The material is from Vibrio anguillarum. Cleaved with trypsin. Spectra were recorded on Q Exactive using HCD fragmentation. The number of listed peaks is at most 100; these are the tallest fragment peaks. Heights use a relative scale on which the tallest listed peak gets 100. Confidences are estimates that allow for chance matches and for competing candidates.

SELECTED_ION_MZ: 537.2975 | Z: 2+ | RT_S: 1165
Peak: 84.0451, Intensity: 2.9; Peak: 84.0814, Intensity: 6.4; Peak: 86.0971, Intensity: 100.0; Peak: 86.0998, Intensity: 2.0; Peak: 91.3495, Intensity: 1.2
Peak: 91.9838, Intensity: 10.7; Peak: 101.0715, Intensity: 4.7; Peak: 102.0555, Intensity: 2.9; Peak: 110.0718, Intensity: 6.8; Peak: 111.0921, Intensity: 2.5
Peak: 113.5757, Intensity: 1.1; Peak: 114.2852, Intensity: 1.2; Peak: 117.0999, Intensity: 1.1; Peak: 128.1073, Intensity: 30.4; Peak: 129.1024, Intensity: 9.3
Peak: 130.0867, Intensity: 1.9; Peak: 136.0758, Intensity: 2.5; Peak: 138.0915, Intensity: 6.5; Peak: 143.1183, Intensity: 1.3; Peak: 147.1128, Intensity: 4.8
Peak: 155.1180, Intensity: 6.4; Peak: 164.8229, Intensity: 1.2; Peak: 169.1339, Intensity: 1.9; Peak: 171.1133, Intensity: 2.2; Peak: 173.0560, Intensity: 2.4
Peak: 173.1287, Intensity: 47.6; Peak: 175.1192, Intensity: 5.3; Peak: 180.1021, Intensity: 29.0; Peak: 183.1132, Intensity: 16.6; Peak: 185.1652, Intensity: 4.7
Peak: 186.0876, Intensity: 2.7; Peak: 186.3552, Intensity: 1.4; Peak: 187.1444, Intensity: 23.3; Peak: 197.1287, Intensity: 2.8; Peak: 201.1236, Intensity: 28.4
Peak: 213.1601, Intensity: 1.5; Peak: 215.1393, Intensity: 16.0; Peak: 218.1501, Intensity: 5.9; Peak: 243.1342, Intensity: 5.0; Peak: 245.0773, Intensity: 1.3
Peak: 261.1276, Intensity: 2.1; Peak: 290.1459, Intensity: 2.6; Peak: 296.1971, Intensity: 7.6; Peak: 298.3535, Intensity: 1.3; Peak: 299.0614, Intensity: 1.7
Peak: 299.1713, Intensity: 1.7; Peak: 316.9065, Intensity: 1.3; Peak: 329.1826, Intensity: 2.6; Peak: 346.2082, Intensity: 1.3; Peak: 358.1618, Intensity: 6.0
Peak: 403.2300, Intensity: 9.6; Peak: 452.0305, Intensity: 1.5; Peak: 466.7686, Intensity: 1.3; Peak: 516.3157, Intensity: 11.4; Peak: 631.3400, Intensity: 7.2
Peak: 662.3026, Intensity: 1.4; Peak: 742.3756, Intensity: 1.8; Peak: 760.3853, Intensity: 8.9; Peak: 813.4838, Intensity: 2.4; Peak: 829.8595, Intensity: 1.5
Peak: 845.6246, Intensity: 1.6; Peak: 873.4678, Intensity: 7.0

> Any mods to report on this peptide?
The answer is no.

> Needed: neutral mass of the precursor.
1072.580 Da = 2 × (m/z − 1.00728).

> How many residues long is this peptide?
10 residues.

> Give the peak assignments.
- y1, 147.1128
- y2, 218.1501
- y3, 346.2082
- y4, 403.2300
- y5, 516.3157
- y6, 631.3400
- y7, 760.3853
- y8, 873.4678
- b2, 201.1236
- y1-H2O, 129.1024
- y1-NH3, 130.0867
- y3-NH3, 329.1826
- y7-H2O, 742.3756
- b2-H2O, 183.1132
- b3-H2O, 296.1971
- a2, 173.1287
- internal LG-CO, 143.1183
- internal LG, 171.1133
- internal GQ, 186.0876
- internal TL-CO, 187.1444
- internal TL-H2O, 197.1287
- internal TL, 215.1393
- internal LE, 243.1342
- internal ED, 245.0773
- internal LGQ, 299.1713
- internal LED, 358.1618
- immonium E-H2O, 84.0451
- immonium K-NH3, 84.0814
- immonium L/I, 86.0971
- immonium Q, 101.0715
- immonium E, 102.0555

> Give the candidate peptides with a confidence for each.
1. VTLEDLGQAK: 99%

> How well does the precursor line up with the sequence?
That is an error of +3.7 ppm, since the calculated m/z is 537.2955.